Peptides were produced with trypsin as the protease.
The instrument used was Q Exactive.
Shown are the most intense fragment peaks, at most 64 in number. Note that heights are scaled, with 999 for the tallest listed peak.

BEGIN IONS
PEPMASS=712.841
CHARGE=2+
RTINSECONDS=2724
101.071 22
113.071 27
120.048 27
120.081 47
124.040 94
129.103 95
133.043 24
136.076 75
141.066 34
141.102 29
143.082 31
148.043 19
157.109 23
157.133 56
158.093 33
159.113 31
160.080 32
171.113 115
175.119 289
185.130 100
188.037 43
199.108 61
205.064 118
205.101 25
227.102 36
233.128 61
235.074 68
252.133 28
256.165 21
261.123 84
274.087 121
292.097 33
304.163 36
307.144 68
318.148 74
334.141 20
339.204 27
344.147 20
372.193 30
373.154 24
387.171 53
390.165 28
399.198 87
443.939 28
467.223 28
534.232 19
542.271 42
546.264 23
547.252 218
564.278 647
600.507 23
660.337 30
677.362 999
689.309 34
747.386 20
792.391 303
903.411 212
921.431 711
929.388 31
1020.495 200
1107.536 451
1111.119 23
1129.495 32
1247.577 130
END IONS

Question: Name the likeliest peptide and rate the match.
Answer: {"LGM(ox)SVEDLPYER": "99%"}

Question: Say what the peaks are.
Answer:
175.119	y1
304.163	y2
467.223	y3
564.278	y4
677.362	y5
792.391	y6
921.431	y7
1020.495	y8
1107.536	y9
171.113	b2
318.148	b3
157.109	y1-H2O
158.093	y1-NH3
546.264	y4-H2O
547.252	y4-NH3
660.337	y5-NH3
903.411	y7-H2O
387.171	b4-H2O
205.064	int GM(ox)
233.128	int PY-CO
235.074	int M(ox)S
261.123	int PY
274.087	int GM(ox)S-H2O
292.097	int GM(ox)S
334.141	int M(ox)SV
344.147	int VED
390.165	int PYE
136.076	immonium Y